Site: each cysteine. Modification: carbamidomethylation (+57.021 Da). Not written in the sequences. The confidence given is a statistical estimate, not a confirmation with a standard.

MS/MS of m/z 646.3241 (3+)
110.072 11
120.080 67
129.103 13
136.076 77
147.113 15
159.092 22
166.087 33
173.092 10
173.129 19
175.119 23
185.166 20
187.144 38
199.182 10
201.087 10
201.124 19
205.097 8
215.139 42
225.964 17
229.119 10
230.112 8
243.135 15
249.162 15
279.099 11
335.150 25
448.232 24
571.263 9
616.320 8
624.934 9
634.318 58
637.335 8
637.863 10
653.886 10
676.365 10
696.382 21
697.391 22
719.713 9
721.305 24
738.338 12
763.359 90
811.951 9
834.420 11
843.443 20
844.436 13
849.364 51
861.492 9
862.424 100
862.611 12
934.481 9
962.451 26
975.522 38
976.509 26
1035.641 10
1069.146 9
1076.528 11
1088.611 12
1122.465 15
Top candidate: YDAELEQILVEWICR (secure, 99%)
PTMs: only the fixed ones
Calculated monoisotopic mass: 1935.9400 Da
Error: +5.4 ppm
Intensity explained: 55%
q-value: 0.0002
Observed mass: 1935.950 Da
Order not shown by the fragments: Y1-D2, A3-E6
Peaks accounted for:
110.072 11 ?
120.080 67 ?
129.103 13 ?
136.076 77 immonium Y
147.113 15 ?
159.092 22 immonium W
166.087 33 ?
173.092 10 int AE-CO
173.129 19 ?
175.119 23 y1
185.166 20 ?
187.144 38 ?
199.182 10 ?
201.087 10 int AE
201.124 19 int VE-CO
205.097 8 ?
215.139 42 int EL-CO
225.964 17 ?
229.119 10 int VE
230.112 8 ?
243.135 15 int EL
249.162 15 ?
279.099 11 b2
335.150 25 y2
448.232 24 y3
571.263 9 ?
616.320 8 ?
624.934 9 ?
634.318 58 y4
637.335 8 ?
637.863 10 ?
653.886 10 ?
676.365 10 ?
696.382 21 ?
697.391 22 ?
719.713 9 ?
721.305 24 b6
738.338 12 ?
763.359 90 y5
811.951 9 ?
834.420 11 ?
843.443 20 ?
844.436 13 ?
849.364 51 b7
861.492 9 ?
862.424 100 y6
862.611 12 ?
934.481 9 ?
962.451 26 b8
975.522 38 y7
976.509 26 ?
1035.641 10 ?
1069.146 9 ?
1076.528 11 ?
1088.611 12 ?
1122.465 15 ?

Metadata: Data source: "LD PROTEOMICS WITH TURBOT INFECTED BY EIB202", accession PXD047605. The sample under study is from Scophthalmus maximus. The sample: material: liver lipid droplets; time: 48 hours post-injection; treatment: PBS injection (control). Protease: trypsin. Instrument: Q Exactive HF; fragmentation: HCD.